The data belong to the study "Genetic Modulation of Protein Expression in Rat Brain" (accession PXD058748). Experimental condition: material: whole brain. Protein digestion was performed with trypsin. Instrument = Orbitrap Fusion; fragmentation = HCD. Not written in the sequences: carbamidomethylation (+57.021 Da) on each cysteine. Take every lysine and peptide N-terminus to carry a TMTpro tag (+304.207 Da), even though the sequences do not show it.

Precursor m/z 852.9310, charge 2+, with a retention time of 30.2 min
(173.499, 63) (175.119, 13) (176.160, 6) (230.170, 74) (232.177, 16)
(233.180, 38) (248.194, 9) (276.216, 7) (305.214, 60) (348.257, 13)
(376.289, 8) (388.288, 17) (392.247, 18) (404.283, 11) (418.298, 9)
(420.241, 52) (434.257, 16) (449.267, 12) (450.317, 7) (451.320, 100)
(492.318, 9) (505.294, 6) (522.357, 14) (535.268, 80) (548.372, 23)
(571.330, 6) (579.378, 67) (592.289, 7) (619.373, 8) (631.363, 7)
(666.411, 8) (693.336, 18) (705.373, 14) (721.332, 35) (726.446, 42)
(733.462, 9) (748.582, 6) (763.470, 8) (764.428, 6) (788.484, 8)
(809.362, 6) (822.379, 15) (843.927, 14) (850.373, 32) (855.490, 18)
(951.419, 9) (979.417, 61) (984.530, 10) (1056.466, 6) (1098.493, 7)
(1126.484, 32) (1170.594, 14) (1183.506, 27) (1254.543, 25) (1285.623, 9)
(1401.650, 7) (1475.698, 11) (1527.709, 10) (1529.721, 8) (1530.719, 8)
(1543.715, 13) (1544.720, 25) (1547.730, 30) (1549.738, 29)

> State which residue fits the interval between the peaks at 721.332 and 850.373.
Here the gap is 129.041, a match for glutamate (E) with its residue mass of 129.043.

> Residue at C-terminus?
Lysine, i.e. K.

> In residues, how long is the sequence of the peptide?
Peptide length = 10 residues.

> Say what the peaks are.
* 451.320 = y1 +K
* 522.357 = y2 +A
* 579.378 = y3 +G
* 726.446 = y4 +F
* 855.490 = y5 +E
* 984.530 = y6 +E
* 1170.594 = y8 +GE
* 1285.623 = y9 +D
* 420.241 = b1 +D
* 535.268 = b2 +D
* 592.289 = b3 +G
* 721.332 = b4 +E
* 850.373 = b5 +E
* 979.417 = b6 +E
* 1126.484 = b7 +F
* 1183.506 = b8 +G
* 1254.543 = b9 +A
* 392.247 = a1
* 693.336 = a4
* 822.379 = a5
* 951.419 = a6
* 1098.493 = a7
* 843.927 = precursor-H2O++
* 305.214 = tag ion

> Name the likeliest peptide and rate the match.
DDGEEEFGAK
Confidence: very high
Lower-ranked matches: none in contention

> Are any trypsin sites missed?
None were missed.

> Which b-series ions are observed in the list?
b1, b2, b3, b4, b5, b6, b7, b8 and b9.

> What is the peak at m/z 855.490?
Ion: y5. m/z: 855.490. Corresponds to the last 5 residues (EFGAK), charge 1+.